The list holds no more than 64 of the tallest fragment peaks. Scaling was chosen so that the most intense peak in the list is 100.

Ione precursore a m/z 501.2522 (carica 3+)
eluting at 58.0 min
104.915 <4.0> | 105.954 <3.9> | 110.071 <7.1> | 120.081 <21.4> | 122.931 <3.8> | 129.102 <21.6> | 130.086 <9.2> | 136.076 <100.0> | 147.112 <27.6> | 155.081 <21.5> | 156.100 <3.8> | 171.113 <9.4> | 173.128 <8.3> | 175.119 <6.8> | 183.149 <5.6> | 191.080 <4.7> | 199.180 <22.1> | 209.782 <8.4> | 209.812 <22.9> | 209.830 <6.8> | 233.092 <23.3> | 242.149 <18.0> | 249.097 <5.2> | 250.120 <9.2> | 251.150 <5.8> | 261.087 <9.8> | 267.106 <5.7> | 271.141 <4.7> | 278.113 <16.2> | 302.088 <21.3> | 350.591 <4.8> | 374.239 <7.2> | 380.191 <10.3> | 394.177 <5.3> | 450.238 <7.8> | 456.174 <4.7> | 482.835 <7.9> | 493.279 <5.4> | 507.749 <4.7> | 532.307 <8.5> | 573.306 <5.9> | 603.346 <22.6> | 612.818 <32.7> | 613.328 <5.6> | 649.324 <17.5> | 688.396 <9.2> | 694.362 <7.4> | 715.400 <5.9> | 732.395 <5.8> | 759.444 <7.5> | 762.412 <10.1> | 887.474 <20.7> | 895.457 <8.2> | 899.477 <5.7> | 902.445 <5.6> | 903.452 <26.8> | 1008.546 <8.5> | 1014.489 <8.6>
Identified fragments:
y1 +R	175.119
y6	649.324
y7 +L	762.412
y8 2+ +H	450.238
y9 +D	1014.489
y9 2+	507.749
y11 2+ +PI	612.818
b2 +YN	278.113
b2-NH3	261.087
a2	250.120
immonium H	110.071
immonium Y	136.076
Plausible peptides:
#1 YNPIDHLTNATSR	almost certain
Modified residues: none
Formula: C64H100N20O22
Monoisotopic mass: 1500.7321 Da
Precursor mass error: +1.8 ppm
Explained intensity: 32%
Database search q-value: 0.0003
Protein match: Carboxypeptidase (BSQ49_03385, A0A3Q8CX87)
Species: Liquorilactobacillus hordei
Order not fixed by the main ion series: Y1-N2, P3-I4, T8-S12

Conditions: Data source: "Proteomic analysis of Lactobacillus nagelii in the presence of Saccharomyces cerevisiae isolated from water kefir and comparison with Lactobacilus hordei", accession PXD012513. Experimental condition: organism: Liquorilactobacillus hordei; strain: TMW 1.1822; material: whole culture cells; treatment: none (single culture); time: 10 hour; medium: water kefir medium. The digesting enzyme was trypsin. Run on Q Exactive HF, fragmented with HCD.